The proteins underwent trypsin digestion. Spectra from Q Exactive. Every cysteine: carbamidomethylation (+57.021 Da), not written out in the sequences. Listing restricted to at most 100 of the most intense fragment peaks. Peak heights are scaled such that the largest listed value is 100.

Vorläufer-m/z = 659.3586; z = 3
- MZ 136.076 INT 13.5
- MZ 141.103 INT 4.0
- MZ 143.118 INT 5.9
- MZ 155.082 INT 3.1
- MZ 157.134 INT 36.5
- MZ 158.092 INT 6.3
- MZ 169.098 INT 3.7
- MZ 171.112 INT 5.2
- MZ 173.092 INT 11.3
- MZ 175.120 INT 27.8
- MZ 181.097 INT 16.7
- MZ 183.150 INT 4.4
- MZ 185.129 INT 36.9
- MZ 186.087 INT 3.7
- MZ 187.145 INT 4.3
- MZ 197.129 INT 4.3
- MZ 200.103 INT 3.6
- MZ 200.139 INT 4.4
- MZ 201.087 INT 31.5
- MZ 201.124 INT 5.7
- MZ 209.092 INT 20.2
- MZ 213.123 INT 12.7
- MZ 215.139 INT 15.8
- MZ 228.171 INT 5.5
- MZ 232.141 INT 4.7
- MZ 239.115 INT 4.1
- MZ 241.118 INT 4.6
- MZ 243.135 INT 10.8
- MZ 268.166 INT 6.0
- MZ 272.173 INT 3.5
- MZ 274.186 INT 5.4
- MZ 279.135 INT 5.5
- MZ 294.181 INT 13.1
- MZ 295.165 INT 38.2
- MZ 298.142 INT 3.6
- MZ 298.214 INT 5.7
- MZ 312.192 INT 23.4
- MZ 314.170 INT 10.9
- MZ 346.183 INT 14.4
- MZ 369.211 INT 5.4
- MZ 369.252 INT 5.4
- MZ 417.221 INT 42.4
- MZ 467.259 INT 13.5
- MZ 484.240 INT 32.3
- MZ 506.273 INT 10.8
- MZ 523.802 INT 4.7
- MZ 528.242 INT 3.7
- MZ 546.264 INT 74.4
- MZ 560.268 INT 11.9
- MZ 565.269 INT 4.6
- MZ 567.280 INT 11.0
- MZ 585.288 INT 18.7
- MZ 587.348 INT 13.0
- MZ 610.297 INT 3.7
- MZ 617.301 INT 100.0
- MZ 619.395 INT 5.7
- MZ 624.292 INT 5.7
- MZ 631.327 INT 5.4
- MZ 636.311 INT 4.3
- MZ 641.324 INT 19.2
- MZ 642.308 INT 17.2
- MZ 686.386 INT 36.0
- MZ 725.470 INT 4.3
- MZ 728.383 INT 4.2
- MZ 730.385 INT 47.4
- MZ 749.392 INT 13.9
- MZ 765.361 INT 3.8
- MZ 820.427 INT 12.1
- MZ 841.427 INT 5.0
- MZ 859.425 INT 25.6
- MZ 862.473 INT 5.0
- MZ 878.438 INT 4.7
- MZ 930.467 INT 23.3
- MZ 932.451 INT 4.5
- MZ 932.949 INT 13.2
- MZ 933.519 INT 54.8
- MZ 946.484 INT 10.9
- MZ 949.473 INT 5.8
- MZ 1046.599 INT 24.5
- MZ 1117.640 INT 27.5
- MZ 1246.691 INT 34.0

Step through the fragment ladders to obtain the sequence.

The precursor at m/z 659.3586, charge 3+, has a neutral mass of 1975.054 Da.

y ladder as read from the C-terminus, with water plus a proton (19.018) as the base:
y1 175.120: +156.102 = R
y2 232.141: +57.021 = G
y3 346.183: +114.042 = N
y4 417.221: +71.038 = A
y5 546.264: +129.043 = E
y6 617.301: +71.037 = A
y7 730.385: +113.084 = L/I
y8 859.425: +129.040 = E
y9 930.467: +71.042 = A
Difference between MH+ and the last y ion: 1045.59 = a gap, not read here

The b ions, taken from the N-terminus, build up from a proton (1.007):
b2 185.129: +184.122 = possibly A + L/I (order not shown)
b3 298.214: +113.085 = L/I
b4 369.252: +71.038 = A
b6 619.395: +250.143 = possibly H + L/I (order not shown)
b? 933.519: +314.124 = possibly Q + W (order not shown)
b? 1046.599: +113.080 = L/I
b? 1117.640: +71.041 = A
b? 1246.691: +129.051 = E

What the steps support is [gap 184.122]LA[gap 250.143][gap 314.124]LAELAEANGR; they leave the rest open. I and L are not distinguished.

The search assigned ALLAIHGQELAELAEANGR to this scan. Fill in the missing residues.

184.122: AL, 184.121 by calculation
250.143: IH, 250.143 by calculation
314.124: GQE, 314.123 by calculation
The peptide's calculated mass is 1975.049 Da.

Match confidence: near certain
Annotated peaks: 157.134 a2 | 158.092 y1-NH3 | 173.092 internal AE-CO | 175.120 y1 | 185.129 b2 | 186.087 internal GQ | 201.087 internal AE | 215.139 internal EL-CO | 232.141 y2 | 243.135 internal EL | 298.214 b3 | 314.170 internal ELA | 346.183 y3 | 369.252 b4 | 417.221 y4 | 467.259 b9++ | 523.802 b10++ | 546.264 y5 | 617.301 y6 | 619.395 b6 | 730.385 y7 | 841.427 y8-H2O | 859.425 y8 | 930.467 y9 | 933.519 b9 | 1046.599 b10 | 1117.640 b11 | 1246.691 b12